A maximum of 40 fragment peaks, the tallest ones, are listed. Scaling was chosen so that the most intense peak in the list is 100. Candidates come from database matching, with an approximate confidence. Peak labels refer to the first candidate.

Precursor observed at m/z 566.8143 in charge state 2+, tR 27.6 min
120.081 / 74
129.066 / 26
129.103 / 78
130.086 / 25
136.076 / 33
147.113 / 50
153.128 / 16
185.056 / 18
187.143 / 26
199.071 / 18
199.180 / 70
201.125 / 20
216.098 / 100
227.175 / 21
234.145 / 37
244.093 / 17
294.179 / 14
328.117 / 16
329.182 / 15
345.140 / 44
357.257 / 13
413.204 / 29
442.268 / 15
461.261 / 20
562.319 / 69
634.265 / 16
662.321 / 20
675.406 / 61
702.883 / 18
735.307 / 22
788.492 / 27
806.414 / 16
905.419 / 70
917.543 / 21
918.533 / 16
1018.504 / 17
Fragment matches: 147.11 y(1); 234.15 y(2); 562.32 y(5); 675.41 y(6); 788.49 y(7); 917.54 y(8); 216.10 b(2); 345.14 b(3); 129.10 y(1)-H2O; 130.09 y(1)-NH3; 199.07 b(2)-NH3; 328.12 b(3)-NH3; 199.18 int(LI-CO); 201.13 int(LS); 227.18 int(LI); 244.09 int(NE); 329.18 int(ITN); 442.27 int(LITN)
First choice: TNELITNLSK
Certainty: 0.99
Elemental formula: C48H85N13O18; Precursor mass error: +0.4 ppm; Explained intensity: 60%; Bonds covered: 6 of 9; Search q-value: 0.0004

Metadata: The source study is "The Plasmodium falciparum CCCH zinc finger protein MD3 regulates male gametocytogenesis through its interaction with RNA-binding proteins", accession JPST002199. Conditions of this sample: organism: Plasmodium falciparum. The protease here was trypsin. Fragmentation | HCD.